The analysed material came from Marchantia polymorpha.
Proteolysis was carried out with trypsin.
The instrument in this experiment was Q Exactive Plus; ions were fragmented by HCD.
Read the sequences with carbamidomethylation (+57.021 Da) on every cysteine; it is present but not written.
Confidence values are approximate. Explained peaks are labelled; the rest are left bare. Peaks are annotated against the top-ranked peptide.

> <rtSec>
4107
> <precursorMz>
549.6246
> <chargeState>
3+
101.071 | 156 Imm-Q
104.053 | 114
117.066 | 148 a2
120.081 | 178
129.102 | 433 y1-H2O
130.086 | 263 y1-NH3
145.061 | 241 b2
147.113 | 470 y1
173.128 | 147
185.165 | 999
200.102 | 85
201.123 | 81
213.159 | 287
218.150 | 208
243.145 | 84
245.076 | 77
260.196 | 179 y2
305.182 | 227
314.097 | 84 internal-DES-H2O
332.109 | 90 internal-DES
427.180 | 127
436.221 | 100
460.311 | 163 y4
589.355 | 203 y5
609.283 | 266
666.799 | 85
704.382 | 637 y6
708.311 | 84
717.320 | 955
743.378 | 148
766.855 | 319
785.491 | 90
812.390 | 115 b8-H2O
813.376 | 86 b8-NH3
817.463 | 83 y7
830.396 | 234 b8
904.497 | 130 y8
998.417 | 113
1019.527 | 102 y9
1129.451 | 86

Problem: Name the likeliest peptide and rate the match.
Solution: SGQNKLDSIDESLLK
Probability correct: 99%

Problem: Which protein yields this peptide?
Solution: E1 ubiquitin-activating enzyme (AXG93_421s1070, A0A176VKI0), residues 372 to 386.